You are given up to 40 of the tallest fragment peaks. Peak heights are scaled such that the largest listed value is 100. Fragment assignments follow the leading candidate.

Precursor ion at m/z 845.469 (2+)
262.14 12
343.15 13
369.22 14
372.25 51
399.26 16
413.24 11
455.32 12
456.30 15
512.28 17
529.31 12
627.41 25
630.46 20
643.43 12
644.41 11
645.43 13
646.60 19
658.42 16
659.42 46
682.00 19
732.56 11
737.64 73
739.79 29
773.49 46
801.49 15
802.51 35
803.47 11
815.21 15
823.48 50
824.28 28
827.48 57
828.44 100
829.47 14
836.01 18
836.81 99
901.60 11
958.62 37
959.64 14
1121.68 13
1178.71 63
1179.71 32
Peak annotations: y7 = 773.49 | y8 = 901.60 | y9 = 958.62 | y10 = 1121.68 | y11 = 1178.71 | y12²⁺ = 646.60 | y13²⁺ = 682.00 | y14²⁺ = 739.79 | b4 = 399.26 | b5 = 512.28 | b7 = 732.56 | y6-H2O = 658.42 | y6-NH3 = 659.42 | parent-H2O²⁺ = 836.81 | y9+i = 959.64 | y11+i = 1179.71
Best hit: VLDAIGYGKPMVTTPK [0.99]
Modifications: none
Explained intensity: 43%
Bonds covered: 8 of 15
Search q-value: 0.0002
From protein: Glycosyltransferase (BAE30_01240, A0A1E7Z2F4)
Protein positions: 219-234
Observed mass: 1688.923 Da
Order taken from the database: V1-L2, P10-K16

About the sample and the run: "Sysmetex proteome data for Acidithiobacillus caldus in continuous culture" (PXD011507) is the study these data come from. Species of origin: Acidithiobacillus caldus. Reference proteome of the acidophilic sulfur-oxidising bacterium Acidithiobacillus caldus grown axenically in continuous culture, part of a biomining project studying planktonic and biofilm cells of single and mixed acidophile cultures on chalcopyrite. Acetone-precipitated proteins dissolved in urea/thiourea, reduced with DTT, alkylated with iodoacetamide, digested with LysC then trypsin, desalted on STAGE tips; nano-LC with a 180 min gradient, Orbitrap MS/MS, positive mode, data-dependent acquisition. Experimental condition: strain: DSM 8584; genome: GCF_000175575.2; setting: axenic continuous culture, 38 °C; medium: Mackintosh basal salt medium with 5 mM potassium tetrathionate, pH 2.0. Digest: trypsin. Spectra from LTQ Orbitrap Elite, fragmentation method CID. Fragments were measured at unit resolution, so match them within 0.5 m/z.